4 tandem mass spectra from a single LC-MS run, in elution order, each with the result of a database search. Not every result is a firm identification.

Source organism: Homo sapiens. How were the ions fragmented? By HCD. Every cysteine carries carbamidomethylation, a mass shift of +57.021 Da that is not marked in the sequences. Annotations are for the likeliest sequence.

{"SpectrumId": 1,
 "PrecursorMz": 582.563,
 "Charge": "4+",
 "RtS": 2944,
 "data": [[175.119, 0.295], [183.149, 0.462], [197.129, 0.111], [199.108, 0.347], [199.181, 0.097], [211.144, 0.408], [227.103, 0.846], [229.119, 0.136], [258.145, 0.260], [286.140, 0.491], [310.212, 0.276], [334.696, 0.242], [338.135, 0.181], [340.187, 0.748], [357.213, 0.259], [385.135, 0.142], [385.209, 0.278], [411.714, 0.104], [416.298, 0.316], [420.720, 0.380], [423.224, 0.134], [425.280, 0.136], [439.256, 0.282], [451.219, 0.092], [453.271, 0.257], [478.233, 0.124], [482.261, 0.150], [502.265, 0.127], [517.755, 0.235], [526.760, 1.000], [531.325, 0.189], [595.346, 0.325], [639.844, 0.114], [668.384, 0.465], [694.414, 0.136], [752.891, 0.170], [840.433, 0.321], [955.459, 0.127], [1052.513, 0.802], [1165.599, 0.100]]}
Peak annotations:
175.119	y1
416.298	y3
531.325	y4
668.384	y5
334.696	y5++
840.433	y7
420.720	y7++
955.459	y8
478.233	y8++
1052.513	y9
526.760	y9++
1165.599	y10
639.844	y11++
752.891	y13++
502.265	y13+++
286.140	b3
385.209	b4
482.261	b5
595.346	b6
694.414	b7
411.714	y7-H2O++
517.755	y9-H2O++
258.145	a3
357.213	a4
183.149	PI-CO internal
197.129	VP internal
199.108	EP-CO internal
211.144	PI internal
227.103	EP internal
229.119	VE internal
310.212	IVP internal
340.187	PEI internal
385.135	PDGD internal
439.256	PIVE internal
453.271	PEIL internal
Putative peptide: N(+0.98)GIVPIVEPEILPDGDHDLKR
Assignment confidence: very high, 99%
Also possible: n/a
Formula: C103H167N27O34
Calculated mass: 2326.2169 Da
Intensity explained: 95%
Cleavages seen: 15 of 20

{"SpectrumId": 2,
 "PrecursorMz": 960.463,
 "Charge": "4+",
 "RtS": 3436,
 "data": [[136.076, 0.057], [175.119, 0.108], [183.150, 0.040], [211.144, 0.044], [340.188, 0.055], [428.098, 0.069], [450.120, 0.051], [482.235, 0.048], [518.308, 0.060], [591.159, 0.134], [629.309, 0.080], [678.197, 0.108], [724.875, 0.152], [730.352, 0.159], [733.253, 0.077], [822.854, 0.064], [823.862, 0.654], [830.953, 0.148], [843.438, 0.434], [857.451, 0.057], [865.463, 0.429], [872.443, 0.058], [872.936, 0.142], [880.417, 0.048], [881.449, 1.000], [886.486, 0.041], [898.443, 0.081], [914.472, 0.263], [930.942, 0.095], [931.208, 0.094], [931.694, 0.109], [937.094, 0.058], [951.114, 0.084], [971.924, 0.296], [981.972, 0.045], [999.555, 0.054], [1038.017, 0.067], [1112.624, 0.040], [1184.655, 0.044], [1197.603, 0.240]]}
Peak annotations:
175.119	y1
482.235	y4
629.309	y5
730.352	y6
843.438	y7
914.472	y8
1197.603	y10
830.953	y14++
136.076	Imm-Y
Putative peptide: LSGGQSEEEASFNLNAINRCPLPRPWALTFSYGR picked at isotope +1
Assignment confidence: very low, 15%
Also possible: LSGGQSEEEASFN(+0.98)LNAINRCPLPRPWALTFSYGR, very low, 15%; LSGGQSEEEASFNLN(+0.98)AINRCPLPRPWALTFSYGR, very low, 10%; LSGGQSEEEASFNLNAIN(+0.98)RCPLPRPWALTFSYGR, very low, 10%

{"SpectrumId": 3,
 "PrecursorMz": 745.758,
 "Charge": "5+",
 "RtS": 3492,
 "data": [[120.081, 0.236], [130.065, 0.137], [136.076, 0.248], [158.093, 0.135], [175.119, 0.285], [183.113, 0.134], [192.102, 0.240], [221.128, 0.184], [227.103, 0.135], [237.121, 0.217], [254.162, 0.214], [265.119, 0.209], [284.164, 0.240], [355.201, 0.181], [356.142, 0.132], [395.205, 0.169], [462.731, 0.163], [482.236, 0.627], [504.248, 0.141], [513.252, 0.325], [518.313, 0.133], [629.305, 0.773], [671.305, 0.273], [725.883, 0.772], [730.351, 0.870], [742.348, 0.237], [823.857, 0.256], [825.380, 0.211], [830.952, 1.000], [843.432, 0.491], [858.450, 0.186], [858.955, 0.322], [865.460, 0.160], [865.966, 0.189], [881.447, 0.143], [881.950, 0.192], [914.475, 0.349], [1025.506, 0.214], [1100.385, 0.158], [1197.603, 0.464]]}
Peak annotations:
175.119	y1
395.205	y3
482.236	y4
629.305	y5
730.351	y6
843.432	y7
914.475	y8
1197.603	y10
725.883	y12++
830.952	y14++
158.093	y1-NH3
254.162	PR internal
120.081	Imm-F
136.076	Imm-Y
Putative peptide: SGGQSEEEASFNLNAINRCPLPRPWALTFSYGR
Assignment confidence: high, 90%
Also possible: n/a
Formula: C163H246N48O51S
Calculated mass: 3723.7852 Da
Intensity explained: 56%
Cleavages seen: 10 of 32

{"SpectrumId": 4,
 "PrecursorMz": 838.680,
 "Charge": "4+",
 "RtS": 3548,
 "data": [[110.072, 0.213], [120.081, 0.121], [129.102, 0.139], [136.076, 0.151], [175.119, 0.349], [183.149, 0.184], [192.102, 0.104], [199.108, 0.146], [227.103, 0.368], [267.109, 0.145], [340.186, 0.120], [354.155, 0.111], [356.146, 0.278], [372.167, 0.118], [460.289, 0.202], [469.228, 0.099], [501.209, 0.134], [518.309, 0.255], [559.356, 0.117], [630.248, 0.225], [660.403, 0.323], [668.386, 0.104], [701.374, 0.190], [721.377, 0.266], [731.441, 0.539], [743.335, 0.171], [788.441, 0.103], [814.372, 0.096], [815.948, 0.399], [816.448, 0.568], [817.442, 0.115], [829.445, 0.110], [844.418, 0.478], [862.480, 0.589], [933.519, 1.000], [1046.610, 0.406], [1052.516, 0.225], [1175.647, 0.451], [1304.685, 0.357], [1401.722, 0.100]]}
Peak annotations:
175.119	y1
460.289	y4
559.356	y5
660.403	y6
731.441	y7
862.480	y8
933.519	y9
1046.610	y10
1175.647	y11
1304.685	y12
701.374	y13++
199.108	TP internal
227.103	PE internal
356.146	PEE internal
469.228	PEEI internal
110.072	Imm-H
136.076	Imm-Y
Putative peptide: (+42.01)-LKPNMVTPGHACPIKYTPEEIAMATVTALR
Assignment confidence: high, 90%
Also possible: n/a
Formula: C148H243N39O43S3
Calculated mass: 3350.7189 Da
Intensity explained: 57%
Cleavages seen: 11 of 29